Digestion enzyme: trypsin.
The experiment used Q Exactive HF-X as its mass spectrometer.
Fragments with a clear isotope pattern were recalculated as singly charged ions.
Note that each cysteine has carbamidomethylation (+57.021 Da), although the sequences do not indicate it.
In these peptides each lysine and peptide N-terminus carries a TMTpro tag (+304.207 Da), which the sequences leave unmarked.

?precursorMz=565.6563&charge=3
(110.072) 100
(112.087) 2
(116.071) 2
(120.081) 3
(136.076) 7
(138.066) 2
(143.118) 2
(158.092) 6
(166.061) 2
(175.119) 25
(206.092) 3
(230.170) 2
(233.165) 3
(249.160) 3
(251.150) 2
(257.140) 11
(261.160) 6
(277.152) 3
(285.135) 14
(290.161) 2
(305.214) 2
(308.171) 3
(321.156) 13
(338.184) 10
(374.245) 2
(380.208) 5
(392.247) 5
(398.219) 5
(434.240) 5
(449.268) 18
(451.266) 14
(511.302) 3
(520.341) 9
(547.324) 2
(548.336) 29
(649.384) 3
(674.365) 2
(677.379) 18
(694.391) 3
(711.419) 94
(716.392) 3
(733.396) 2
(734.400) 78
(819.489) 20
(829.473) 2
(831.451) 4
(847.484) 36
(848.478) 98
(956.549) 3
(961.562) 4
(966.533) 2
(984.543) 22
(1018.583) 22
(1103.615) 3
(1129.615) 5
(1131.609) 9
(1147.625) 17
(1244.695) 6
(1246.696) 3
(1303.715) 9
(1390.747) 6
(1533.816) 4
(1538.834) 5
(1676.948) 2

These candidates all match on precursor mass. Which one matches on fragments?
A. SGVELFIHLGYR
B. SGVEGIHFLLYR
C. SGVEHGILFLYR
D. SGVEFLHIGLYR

(B)
The matched b and y ions number 10 for A, 19 for B, 14 for C and 12 for D.

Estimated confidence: near certain, 99%
Ion assignments: 110.072 = imm. H, 848.478 = y6, 711.419 = y5, 734.400 = b5, 847.484 = b6, 548.336 = b3, 175.119 = y1, 1018.583 = y8, 984.543 = b7, 819.489 = a6, 449.268 = b2, 677.379 = b4, 1147.625 = y9, 451.266 = y3, 285.135 = internal HF, 321.156 = y2-NH3, 257.140 = internal HF-CO, 338.184 = y2, 520.341 = a3, 1303.715 = y11, 1131.609 = b8, 136.076 = imm. Y, 261.160 = internal FL, 1244.695 = b9, 158.092 = y1-NH3, 392.247 = b1, 434.240 = y3-NH3, 1129.615 = y9-H2O, 398.219 = internal IHF, 961.562 = y7, 831.451 = y6-NH3, 511.302 = internal IHFL, 1246.696 = y10, 308.171 = internal GIH, 956.549 = a7, 120.081 = imm. F, 249.160 = internal LY-CO, 649.384 = a4, 233.165 = internal FL-CO, 716.392 = b5-H2O, 1103.615 = a8, 694.391 = y5-NH3, 277.152 = internal LY, 547.324 = y4-NH3, 374.245 = internal FLL, 966.533 = b7-H2O, 829.473 = b6-H2O, 305.214 = cleaved tag, 251.150 = internal IH, 112.087 = imm. R-NH3